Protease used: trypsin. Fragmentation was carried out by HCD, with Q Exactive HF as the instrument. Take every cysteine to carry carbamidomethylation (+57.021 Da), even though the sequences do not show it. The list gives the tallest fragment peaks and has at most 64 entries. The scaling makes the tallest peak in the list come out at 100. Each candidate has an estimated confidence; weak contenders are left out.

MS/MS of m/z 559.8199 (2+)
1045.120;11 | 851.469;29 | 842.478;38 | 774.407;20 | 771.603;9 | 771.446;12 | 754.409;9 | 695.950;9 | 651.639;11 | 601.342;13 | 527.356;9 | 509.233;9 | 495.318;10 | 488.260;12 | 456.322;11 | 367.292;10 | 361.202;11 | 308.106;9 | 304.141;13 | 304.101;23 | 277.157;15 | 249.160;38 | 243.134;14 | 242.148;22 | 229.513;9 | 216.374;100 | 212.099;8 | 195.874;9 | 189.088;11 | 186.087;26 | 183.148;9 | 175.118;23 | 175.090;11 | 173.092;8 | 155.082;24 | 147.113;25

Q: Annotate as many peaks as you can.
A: 175.118 -> y1 +R, 488.260 -> y4 +QGQ, 601.342 -> y5 +I, 771.446 -> y7 +GL, 842.478 -> y8 +A, 277.157 -> b2 +LY, 754.409 -> y7-NH3, 249.160 -> a2, 242.148 -> int. AGL

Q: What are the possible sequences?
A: LYAGLIQGQR
Confidence: almost certain, 99%

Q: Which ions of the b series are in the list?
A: b2.

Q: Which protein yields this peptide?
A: MMAA protein (MMAA, A6QQI8), residues 91 to 100.